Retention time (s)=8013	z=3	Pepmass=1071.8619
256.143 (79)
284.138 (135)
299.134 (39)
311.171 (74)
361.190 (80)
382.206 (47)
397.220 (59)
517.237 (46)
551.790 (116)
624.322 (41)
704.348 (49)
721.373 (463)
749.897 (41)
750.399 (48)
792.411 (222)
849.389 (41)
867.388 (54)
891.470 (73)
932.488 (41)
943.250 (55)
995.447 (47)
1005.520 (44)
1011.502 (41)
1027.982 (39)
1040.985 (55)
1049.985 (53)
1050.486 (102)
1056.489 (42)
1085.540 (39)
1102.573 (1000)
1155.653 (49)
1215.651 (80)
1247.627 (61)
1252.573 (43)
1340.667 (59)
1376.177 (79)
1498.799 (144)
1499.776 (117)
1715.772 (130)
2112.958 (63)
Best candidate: GTSAFAWQWWHTQQPWLPNVAPPNHTR
Match probability: 90%
Modified residues: none
Formula: C151H205N43O37
Calculated monoisotopic mass: 3212.5482 Da
Mass error: +4.9 ppm
Backbone bonds with an ion: 9 of 26
Protein match: Uncharacterized protein (ECC02_008699, A0A7J6XVR2)
Position in protein: 68-94
Protein's organism: Trypanosoma cruzi
Measured neutral mass: 3212.564 Da
Peaks accounted for: 256.143 is internal PW-CO; 284.138 is internal PW; 299.134 is b4-H2O; 311.171 is internal PNV; 361.190 is y6²⁺; 382.206 is internal PNVA; 397.220 is internal PWL; 517.237 is b6-H2O; 551.790 is y10²⁺; 624.322 is y5; 704.348 is y6-NH3; 721.373 is y6; 749.897 is y13²⁺; 750.399 is y13²⁺ iso1; 792.411 is y7; 849.389 is b8; 891.470 is y8; 1005.520 is y9; 1056.489 is b17²⁺; 1085.540 is y10-NH3; 1102.573 is y10; 1215.651 is y11; 1498.799 is y13; 1715.772 is b14

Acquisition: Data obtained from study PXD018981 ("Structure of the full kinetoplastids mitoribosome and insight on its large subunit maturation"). The study covers Leishmania tarentolae and Trypanosoma cruzi cruzi. The protease here was trypsin. Which instrument? Q Exactive.